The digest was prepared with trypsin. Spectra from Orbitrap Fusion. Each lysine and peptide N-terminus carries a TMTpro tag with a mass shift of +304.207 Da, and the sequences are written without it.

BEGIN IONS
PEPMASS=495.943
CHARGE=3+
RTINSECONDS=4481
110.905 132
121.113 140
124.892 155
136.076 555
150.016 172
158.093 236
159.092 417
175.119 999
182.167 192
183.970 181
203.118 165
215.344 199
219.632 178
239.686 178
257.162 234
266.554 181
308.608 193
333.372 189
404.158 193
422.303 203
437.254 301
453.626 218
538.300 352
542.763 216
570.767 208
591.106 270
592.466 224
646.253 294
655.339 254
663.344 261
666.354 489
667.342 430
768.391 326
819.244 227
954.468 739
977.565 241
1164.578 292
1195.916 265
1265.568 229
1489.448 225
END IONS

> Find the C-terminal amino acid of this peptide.
It is arginine (R).

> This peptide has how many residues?
A total of 9 residues.

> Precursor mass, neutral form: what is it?
In daltons, 1484.807, from (m/z − 1.00728) × 3.

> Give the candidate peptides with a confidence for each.
ARWTETYVR, firm, 99%

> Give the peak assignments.
175.12 y1; 437.25 y3; 538.30 y4; 667.34 y5; 768.39 y6; 954.47 y7; 158.09 y1-NH3; 257.16 y2-NH3; 136.08 imm. Y; 159.09 imm. W

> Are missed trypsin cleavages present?
1, located after R2.